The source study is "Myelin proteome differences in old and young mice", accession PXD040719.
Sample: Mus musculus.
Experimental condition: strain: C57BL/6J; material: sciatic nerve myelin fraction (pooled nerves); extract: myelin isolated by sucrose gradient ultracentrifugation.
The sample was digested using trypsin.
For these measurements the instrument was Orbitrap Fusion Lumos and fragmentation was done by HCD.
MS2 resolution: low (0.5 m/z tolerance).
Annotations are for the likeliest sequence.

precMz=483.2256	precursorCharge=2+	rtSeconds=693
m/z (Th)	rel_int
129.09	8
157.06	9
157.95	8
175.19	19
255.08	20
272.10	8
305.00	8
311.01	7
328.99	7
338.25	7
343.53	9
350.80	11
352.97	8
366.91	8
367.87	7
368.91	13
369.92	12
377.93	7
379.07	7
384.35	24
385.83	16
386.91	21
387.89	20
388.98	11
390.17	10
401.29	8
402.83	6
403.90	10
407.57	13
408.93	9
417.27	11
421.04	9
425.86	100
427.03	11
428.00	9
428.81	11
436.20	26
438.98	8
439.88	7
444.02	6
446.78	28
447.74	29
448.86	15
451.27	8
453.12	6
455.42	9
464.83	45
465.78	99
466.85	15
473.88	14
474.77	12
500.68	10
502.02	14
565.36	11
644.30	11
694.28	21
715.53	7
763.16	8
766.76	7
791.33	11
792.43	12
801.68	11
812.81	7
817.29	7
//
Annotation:
m/z 425.86: y7++
m/z 436.20: y4+
m/z 694.28: y6+
m/z 255.08: b2-NH3+
m/z 175.19: y1+
m/z 565.36: y5+
m/z 791.33: b7+
m/z 644.30: b6+
m/z 157.06: y1-H2O+
m/z 401.29: b3+
m/z 272.10: b2+
Peptide candidates:
1) DREEGGFR (prob. 0.99)
Modified residues: none
Chemical formula: C39H60N14O15
Precursor mass error: +0.4 ppm
Share of listed intensity explained: 26%
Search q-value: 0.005
From protein: Periaxin (Prx, O55103)
Protein positions: 1357-1364
Species: Mus musculus